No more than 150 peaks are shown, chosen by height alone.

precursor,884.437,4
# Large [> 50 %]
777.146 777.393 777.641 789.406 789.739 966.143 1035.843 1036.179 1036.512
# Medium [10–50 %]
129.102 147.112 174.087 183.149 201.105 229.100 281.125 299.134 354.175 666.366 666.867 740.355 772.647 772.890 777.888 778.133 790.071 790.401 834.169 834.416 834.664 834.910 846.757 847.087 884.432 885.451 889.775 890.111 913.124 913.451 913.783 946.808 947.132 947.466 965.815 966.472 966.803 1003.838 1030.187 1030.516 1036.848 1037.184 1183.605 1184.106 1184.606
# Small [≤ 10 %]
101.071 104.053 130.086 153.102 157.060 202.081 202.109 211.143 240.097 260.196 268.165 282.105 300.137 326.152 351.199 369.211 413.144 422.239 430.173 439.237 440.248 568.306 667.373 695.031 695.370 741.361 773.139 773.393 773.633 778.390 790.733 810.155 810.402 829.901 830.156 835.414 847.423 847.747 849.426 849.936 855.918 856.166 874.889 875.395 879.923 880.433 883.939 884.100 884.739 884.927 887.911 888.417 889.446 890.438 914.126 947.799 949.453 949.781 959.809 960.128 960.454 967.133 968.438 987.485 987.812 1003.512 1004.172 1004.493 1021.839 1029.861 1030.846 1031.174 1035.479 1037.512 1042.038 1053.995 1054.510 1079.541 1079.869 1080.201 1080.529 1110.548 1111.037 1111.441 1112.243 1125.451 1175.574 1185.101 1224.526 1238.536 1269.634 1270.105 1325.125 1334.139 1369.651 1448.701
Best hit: NSPMPLGTAQGDPGEAGTRPGPDASLRDTGAATQLK (strong, 90%)
Chemical formula: C146H240N46O54S; Calculated mass: 3533.7169 Da; Cleavages seen: 17 of 35; Taxon: Homo sapiens; Order not fixed by the main ion series: P13-E15, A16-R19, P20-D23, A24-Q34
Ion assignments: {"101.071": "Imm-Q", "104.053": "Imm-M", "129.102": "y1-H2O+", "130.086": "y1-NH3+", "147.112": "y1+", "174.087": "a2+", "202.081": "b2+", "260.196": "y2+", "268.165": "int PLG", "281.125": "b3-H2O+", "282.105": "b3-NH3+", "299.134": "b3+", "300.137": "b3+ 13C", "326.152": "int PMP", "369.211": "int PLGT", "413.144": "b4-NH3+", "430.173": "b4+", "439.237": "int PMPL", "440.248": "int PLGTA", "568.306": "int PLGTAQ", "666.366": "y13++", "666.867": "y13++ 13C", "667.373": "y13++ 13C2", "695.031": "y21+++", "695.370": "y21+++ 13C", "789.406": "y24+++", "789.739": "y24+++ 13C", "790.071": "y24+++ 13C2", "790.401": "y24+++ 13C3", "834.169": "y34++++", "834.416": "y34++++ 13C", "834.664": "y34++++ 13C2", "834.910": "y34++++ 13C3", "846.757": "y26+++", "847.087": "y26+++ 13C", "847.423": "y26+++ 13C2", "849.426": "y17++", "855.918": "y35++++", "856.166": "y35++++ 13C", "879.923": "precursor-H2O++++", "884.432": "precursor++++", "889.446": "y27+++", "889.775": "y27+++ 13C", "890.111": "y27+++ 13C2", "890.438": "y27+++ 13C3", "913.124": "y28+++", "913.451": "y28+++ 13C", "913.783": "y28+++ 13C2", "946.808": "y29+++", "965.815": "y30+++", "966.143": "y30+++ 13C", "966.472": "y30+++ 13C2", "966.803": "y30+++ 13C3", "1003.512": "y31+++", "1003.838": "y31+++ 13C", "1004.172": "y31+++ 13C2", "1035.843": "y32+++", "1036.179": "y32+++ 13C", "1036.512": "y32+++ 13C2", "1036.848": "y32+++ 13C3", "1042.038": "y21++", "1054.510": "b11+", "1079.541": "y33+++", "1079.869": "y33+++ 13C", "1080.201": "y33+++ 13C2", "1080.529": "y33+++ 13C3", "1183.605": "y24++", "1184.106": "y24++ 13C", "1184.606": "y24++ 13C2", "1185.101": "y24++ 13C3", "1269.634": "y26++", "1325.125": "y27-NH3++"}

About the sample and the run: This one is from Homo sapiens. Experimental condition: material: ejaculated spermatozoa. Proteins were digested with trypsin. Fragmentation mode: HCD.